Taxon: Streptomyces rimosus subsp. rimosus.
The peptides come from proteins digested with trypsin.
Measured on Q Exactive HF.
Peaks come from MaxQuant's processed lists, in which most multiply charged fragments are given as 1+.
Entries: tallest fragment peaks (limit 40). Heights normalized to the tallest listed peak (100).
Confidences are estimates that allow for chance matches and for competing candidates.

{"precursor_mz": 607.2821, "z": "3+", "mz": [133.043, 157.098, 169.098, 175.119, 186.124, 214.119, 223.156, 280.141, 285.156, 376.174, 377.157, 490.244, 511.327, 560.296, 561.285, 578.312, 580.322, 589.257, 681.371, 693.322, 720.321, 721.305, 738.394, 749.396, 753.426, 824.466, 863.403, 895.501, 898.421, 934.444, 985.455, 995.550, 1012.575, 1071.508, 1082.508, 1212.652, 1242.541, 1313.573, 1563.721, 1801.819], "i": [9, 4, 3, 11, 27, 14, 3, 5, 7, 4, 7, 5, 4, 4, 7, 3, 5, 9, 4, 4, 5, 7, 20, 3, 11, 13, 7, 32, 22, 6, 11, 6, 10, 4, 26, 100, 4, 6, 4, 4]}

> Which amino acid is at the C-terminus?
The residue is arginine (R).

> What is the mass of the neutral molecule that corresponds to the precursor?
1818.824 Da, which is the difference m/z − 1.00728 multiplied by 3.

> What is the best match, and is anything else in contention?
QQHIAC[Carbamidomethyl]PSC[Carbamidomethyl]GTYNKR
Estimated confidence: 0.99

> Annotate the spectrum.
y1 +R = 175.119, y4 +YNK = 580.322, y5 +T = 681.371, y6 +G = 738.394, y7 +C[Carbamidomethyl] = 898.421, y8 +S = 985.455, y9 +P = 1082.508, y10 +C[Carbamidomethyl] = 1242.541, y11 +A = 1313.573, y13 +HI = 1563.721, b3-H2O = 376.174, b3-NH3 = 377.157, b4-NH3 = 490.244, b5-H2O = 560.296, b5-NH3 = 561.285, b6-H2O = 720.321, b6-NH3 = 721.305, imm. C(cam) = 133.043

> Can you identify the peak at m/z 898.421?
Identity of m/z 898.421: y7 - the last 7 residues (CGTYNKR), charge 1+.

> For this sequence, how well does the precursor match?
m/z (calc) = 607.2824; error = -0.5 ppm.